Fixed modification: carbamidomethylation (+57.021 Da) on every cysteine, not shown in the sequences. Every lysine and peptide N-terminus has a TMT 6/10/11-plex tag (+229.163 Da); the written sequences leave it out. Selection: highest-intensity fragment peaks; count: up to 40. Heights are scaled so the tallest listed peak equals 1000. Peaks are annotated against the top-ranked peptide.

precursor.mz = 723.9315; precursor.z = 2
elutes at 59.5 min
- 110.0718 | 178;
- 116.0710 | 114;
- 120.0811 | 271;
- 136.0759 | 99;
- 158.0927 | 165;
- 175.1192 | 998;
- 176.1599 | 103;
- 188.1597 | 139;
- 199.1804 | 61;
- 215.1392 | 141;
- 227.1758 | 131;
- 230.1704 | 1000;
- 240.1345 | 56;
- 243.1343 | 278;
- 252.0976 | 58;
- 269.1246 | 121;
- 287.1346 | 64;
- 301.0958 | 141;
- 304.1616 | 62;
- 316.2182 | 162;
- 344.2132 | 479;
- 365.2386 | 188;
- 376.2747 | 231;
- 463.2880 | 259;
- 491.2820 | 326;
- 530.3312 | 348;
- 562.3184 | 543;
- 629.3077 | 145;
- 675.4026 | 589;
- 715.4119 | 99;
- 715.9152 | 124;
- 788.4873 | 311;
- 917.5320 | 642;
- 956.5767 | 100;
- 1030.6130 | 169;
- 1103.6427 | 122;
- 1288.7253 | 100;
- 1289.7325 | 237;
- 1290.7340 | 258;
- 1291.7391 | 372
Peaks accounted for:
| m/z | ion |
|---|---|
| 175.1192 | y1 +R |
| 304.1616 | y2 +E |
| 530.3312 | y4 +LL |
| 956.5767 | y8 |
| 1103.6427 | y9 +F |
| 344.2132 | b1 +N |
| 491.2820 | b2 +F |
| 562.3184 | b3 +A |
| 675.4026 | b4 +L |
| 788.4873 | b5 +L |
| 917.5320 | b6 +E |
| 1030.6130 | b7 +L |
| 158.0927 | y1-NH3 |
| 287.1346 | y2-NH3 |
| 316.2182 | a1 |
| 463.2880 | a2 |
| 715.4119 | precursor-NH3++ |
| 199.1804 | int LL-CO |
| 215.1392 | int LE-CO |
| 227.1758 | int LL |
| 243.1343 | int LE |
| 120.0811 | imm. F |
| 230.1704 | cleaved tag |
| 715.9152 | precursor-NH3++ 13C |
Ranking:
- NFALLELLER, 0.99
PTMs: only the fixed ones
Chemical formula: C64[13C]4H112N15[15N]O18
Calculated monoisotopic mass: 1445.8445 Da
Mass error: +2.7 ppm
Explained intensity: 75%
Protein: E3 ubiquitin-protein ligase TRIM23 (Trim23, Q8BGX0)
Order not fixed by the main ion series: none

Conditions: Sample: Mus musculus. Digestion: trypsin. The instrument was Q Exactive, and the fragmentation method was HCD.